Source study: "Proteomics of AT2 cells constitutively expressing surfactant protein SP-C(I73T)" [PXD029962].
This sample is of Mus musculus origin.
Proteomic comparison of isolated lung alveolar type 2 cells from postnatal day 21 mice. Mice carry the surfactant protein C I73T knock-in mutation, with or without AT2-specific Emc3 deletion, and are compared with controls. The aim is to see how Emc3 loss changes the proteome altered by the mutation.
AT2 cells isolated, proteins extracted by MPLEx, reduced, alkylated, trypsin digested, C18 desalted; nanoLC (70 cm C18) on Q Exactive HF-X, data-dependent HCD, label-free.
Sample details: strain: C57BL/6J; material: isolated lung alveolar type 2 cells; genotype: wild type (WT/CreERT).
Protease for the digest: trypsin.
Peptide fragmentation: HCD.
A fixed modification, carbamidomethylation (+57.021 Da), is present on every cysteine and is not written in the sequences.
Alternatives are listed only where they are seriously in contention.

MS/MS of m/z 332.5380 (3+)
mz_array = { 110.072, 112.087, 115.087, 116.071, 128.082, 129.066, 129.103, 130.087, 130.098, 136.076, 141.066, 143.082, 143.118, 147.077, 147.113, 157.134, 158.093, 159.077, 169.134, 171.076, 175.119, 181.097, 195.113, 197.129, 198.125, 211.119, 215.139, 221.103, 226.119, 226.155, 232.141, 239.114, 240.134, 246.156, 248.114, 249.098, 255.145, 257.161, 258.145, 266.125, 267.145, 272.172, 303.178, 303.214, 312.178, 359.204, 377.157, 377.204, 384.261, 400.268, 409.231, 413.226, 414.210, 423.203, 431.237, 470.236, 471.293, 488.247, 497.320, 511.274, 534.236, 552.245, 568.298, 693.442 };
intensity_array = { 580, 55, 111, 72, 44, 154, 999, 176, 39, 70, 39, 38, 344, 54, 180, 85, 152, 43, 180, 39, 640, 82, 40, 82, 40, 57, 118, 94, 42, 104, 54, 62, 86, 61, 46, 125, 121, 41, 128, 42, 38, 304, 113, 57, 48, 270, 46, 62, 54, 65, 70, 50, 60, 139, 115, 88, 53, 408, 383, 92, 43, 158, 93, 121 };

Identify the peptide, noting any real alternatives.
SSKPVPKPR (almost certain, 99%)

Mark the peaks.
ion	m/z
Imm-R-NH3	112.087
b3-H2O++	143.082
a2	147.077
y1-NH3	158.093
y1	175.119
y2-NH3	255.145
y2	272.172
y3	400.268
y4	497.320
y6	693.442

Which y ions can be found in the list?
y1, y2, y3, y4 and y6.

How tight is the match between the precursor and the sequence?
Theoretical m/z = 332.5381, thus error = -0.2 ppm.

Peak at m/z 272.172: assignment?
Assignment for m/z 272.172: y2, i.e. the last 2 residues (PR), charge 1+.